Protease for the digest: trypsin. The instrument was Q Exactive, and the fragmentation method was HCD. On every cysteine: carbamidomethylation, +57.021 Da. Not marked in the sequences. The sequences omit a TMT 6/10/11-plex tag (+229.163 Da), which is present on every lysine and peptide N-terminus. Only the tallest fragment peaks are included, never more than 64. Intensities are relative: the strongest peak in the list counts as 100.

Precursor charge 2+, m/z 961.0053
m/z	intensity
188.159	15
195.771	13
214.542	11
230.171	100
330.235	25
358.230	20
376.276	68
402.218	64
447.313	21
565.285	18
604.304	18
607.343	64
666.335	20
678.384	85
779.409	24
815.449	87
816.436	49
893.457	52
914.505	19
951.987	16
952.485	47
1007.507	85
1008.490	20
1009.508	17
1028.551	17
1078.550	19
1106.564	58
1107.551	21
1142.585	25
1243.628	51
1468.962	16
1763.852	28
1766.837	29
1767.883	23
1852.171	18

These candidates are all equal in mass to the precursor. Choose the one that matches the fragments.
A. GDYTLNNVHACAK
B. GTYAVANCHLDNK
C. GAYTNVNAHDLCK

GDYTLNNVHACAK, labeled A.

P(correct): 0.99
Peak assignments:
376.276	y1
447.313	y2
607.343	y3
678.384	y4
815.449	y5
914.505	y6
1028.551	y7
1142.585	y8
402.218	b2
565.285	b3
666.335	b4
779.409	b5
893.457	b6
1007.507	b7
1106.564	b8
1243.628	b9
951.987	precursor-H2O++
952.485	precursor-NH3++
230.171	cleaved tag